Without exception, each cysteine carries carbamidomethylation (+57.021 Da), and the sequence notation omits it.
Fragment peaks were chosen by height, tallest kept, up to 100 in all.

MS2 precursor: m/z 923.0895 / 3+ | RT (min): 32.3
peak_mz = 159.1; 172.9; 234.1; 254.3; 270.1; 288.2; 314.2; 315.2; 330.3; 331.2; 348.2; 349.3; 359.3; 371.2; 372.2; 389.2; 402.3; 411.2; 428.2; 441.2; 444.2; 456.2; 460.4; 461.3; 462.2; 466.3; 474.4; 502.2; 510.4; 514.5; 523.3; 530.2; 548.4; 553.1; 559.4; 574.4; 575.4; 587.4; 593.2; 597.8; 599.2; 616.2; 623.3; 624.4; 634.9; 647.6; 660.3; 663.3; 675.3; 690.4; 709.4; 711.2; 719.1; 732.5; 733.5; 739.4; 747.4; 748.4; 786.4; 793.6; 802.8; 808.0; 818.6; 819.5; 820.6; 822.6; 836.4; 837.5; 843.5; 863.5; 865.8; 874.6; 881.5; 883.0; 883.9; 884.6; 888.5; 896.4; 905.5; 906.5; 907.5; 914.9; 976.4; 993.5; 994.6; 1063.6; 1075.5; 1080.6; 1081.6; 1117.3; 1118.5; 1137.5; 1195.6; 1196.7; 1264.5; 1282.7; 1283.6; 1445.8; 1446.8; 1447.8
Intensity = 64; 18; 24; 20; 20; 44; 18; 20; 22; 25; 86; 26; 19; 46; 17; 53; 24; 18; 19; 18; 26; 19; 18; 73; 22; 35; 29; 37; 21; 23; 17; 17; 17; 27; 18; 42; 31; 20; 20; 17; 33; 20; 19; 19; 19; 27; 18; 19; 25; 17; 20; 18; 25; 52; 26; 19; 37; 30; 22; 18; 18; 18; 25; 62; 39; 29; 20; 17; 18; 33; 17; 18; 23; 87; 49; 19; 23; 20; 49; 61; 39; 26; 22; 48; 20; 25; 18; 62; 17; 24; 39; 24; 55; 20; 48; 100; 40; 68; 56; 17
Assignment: TADTISASGGSSTWYSDSSSSGTIINSK
Reliability: very strong
Modified residues: none; Calculated monoisotopic mass: 2766.2468 Da; Error: -0.0 ppm; Intensity explained: 46%; Bond coverage: 18 of 27; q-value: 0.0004; Residues whose order the peaks leave open: T1-D3, S6-A7, G9-W14, S27-K28
Annotated peaks:
234.1  y2
348.2  y3
461.3  y4
574.4  y5
675.3  y6
732.5  y7
819.5  y8
906.5  y9
993.5  y10
1080.6  y11
1195.6  y12
1282.7  y13
1445.8  y14
288.2  b3
389.2  b4
502.2  b5
660.3  b7
747.4  b8
1063.6  y11-NH3
270.1  b3-H2O
371.2  b4-H2O
786.4  b9-H2O
159.1  W immonium
462.2  y4 iso1
733.5  y7 iso1
820.6  y8 iso1
907.5  y9 iso1
994.6  y10 iso1
1081.6  y11 iso1
1196.7  y12 iso1
1283.6  y13 iso1
1446.8  y14 iso1

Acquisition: The protein sample was treated with trypsin for digestion. Note that the data were acquired on Orbitrap Fusion Lumos with HCD fragmentation. Fragment tolerance: 0.5 m/z.